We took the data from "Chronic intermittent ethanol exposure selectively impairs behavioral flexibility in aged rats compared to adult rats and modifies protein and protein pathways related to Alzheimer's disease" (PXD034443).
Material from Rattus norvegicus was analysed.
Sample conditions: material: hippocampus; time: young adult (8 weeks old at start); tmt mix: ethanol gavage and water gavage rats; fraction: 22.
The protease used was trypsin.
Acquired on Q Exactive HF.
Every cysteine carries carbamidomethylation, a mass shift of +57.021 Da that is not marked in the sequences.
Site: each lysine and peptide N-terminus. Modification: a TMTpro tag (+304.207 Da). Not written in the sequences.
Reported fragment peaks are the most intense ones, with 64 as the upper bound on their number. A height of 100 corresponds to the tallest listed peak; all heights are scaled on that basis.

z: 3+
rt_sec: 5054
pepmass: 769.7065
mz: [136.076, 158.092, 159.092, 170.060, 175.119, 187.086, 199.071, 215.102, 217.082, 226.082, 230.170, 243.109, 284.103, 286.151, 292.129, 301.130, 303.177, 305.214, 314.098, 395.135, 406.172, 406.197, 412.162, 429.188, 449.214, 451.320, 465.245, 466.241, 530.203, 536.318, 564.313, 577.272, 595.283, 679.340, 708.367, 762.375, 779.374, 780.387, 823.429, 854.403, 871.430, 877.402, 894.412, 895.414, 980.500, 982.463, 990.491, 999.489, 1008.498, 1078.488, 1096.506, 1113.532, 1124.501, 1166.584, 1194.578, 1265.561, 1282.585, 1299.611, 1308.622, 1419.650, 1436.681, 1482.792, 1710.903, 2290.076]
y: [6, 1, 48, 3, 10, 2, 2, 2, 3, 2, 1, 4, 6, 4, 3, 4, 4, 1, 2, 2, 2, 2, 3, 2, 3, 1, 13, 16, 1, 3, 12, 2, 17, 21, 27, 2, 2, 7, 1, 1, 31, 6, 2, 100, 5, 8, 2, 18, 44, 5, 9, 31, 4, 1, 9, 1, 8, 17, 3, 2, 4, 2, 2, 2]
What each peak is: y_1+ +R 175.119, y_2+ +Q 303.177, y_3+ +Y 466.241, y_4+ +E 595.283, y_5+ +L 708.367, y_6+ +Y 871.430, y_7+ +Q 999.489, y_8+ +N 1113.532, y_9+ +W 1299.611, b_1+ +C 465.245, b_2+ +V 564.313, b_3+ +D 679.340, b_4+ +T 780.387, b_5+ +D 895.414, b_6+ +I 1008.498, b_7+ +W 1194.578, b_8+ +N 1308.622, b_9+ +Q 1436.681, y_1-NH3+ 158.092, y_2-NH3+ 286.151, y_3-NH3+ 449.214, y_4-H2O+ 577.272, y_6-NH3+ 854.403, y_7-NH3+ 982.463, y_8-NH3+ 1096.506, y_9-NH3+ 1282.585, b_4-H2O+ 762.375, b_5-H2O+ 877.402, b_6-H2O+ 990.491, b_9-NH3+ 1419.650, a_2+ 536.318, a_6+ 980.500, a_7+ 1166.584, int. DT-H2O 199.071, int. VD 215.102, int. DT 217.082, int. NQ 243.109, int. QY 292.129, int. WN 301.130, int. NQY 406.172, int. YLE 406.197, int. WNQ 429.188, Imm-Y 136.076, Imm-W 159.092, intact tag 305.214
Top candidate: CVDTDIWNQYLEYQR (confidence 0.99)
Mods: only the fixed ones
Chemical formula: C96[13C]7H152N24[15N]2O32S
Cleavages seen: 14 of 14
Observed mass: 2306.098 Da
Residues the ladder does not order: none